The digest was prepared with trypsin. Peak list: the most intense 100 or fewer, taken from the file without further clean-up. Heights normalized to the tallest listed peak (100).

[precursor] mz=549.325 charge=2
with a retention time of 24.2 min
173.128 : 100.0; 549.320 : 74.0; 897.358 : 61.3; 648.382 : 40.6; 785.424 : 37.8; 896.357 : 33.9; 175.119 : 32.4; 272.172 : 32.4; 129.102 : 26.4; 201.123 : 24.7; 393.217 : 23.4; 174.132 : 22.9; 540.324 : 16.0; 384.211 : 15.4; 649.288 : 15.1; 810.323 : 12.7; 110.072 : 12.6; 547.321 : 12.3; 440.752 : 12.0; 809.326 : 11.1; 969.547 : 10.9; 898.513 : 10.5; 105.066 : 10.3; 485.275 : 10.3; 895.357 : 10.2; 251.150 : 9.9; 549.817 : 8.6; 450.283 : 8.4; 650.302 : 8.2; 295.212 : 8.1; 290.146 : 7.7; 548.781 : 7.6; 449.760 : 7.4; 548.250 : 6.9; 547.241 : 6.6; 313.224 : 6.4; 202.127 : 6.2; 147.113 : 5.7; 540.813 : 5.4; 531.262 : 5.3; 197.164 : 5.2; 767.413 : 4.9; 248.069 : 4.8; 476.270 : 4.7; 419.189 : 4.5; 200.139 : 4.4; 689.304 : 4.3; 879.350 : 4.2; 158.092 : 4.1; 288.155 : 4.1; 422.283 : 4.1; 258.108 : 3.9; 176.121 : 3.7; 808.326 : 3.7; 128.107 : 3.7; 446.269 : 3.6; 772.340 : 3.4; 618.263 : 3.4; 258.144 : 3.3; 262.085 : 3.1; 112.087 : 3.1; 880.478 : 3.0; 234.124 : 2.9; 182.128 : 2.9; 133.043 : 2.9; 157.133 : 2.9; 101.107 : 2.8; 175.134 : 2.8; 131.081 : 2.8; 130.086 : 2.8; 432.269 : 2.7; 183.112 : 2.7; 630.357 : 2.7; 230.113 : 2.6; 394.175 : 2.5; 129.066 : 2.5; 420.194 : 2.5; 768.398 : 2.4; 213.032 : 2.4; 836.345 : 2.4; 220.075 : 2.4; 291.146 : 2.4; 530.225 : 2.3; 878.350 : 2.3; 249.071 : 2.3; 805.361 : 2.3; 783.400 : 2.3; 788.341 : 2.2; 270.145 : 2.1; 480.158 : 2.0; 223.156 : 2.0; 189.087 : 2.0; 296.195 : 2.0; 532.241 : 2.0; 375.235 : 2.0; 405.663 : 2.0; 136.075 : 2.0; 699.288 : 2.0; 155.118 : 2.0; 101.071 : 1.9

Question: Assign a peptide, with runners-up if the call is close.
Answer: KALHTTASLR (confidence 0.99)

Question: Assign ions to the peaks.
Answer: 101.107 a1, 110.072 imm H, 112.087 imm R-NH3, 158.092 y1-NH3, 175.119 y1, 176.121 y1 M+1, 182.128 b2-H2O, 183.112 b2-NH3, 200.139 b2, 295.212 b3-H2O, 296.195 b3-NH3, 313.224 b3, 375.235 y3, 384.211 y7-H2O 2+, 393.217 y7 2+, 432.269 b4-H2O, 440.752 y8-H2O 2+, 446.269 y4, 449.760 y8 2+, 450.283 b4, 476.270 y9-H2O 2+, 485.275 y9 2+, 540.324 p-H2O 2+, 540.813 p-NH3 2+, 547.321 y5, 630.357 y6-H2O, 767.413 y7-H2O, 768.398 y7-NH3, 785.424 y7, 898.513 y8, 969.547 y9
Likely also present: SLSC[Carbamidomethyl]TQEDR, 2+, precursor 548.24. Ions: 201.123 b2, 288.155 b3, 290.146 y2, 419.189 y3, 808.326 y6, 895.357 y7